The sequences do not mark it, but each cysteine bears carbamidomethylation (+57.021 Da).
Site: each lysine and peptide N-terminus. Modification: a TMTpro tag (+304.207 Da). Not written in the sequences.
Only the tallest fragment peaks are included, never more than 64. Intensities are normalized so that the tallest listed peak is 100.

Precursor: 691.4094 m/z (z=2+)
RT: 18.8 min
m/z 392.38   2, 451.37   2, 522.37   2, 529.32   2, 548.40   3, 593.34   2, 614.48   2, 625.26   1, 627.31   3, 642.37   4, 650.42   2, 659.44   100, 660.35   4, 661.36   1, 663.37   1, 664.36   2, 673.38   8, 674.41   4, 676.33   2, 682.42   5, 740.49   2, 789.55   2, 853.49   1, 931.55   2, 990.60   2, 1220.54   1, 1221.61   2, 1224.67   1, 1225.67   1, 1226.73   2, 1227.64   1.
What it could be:
1. SHIM(+15.99)AAK (0.90)
Mass error: -0.1 ppm; Intensity explained: 10%; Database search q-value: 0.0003
Annotation: prec-H2O++ (682.42); b3 (642.37); y4 (740.49); y1 (451.37); y2 (522.37); b6 (931.55)

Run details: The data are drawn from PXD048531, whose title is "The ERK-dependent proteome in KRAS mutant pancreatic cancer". Organism of origin: Homo sapiens. The sample: material: cultured cells; health: pancreatic ductal adenocarcinoma (KRAS mutant); extract: total peptides (global proteome); multiplexed conditions: SCH772984 1 uM vs vehicle (DMSO), 1 h and 24 h; fraction: 8. For digestion, trypsin was used. Recorded with CID fragmentation (instrument: Orbitrap Fusion Lumos). Fragments were measured at unit resolution, so match them within 0.5 m/z.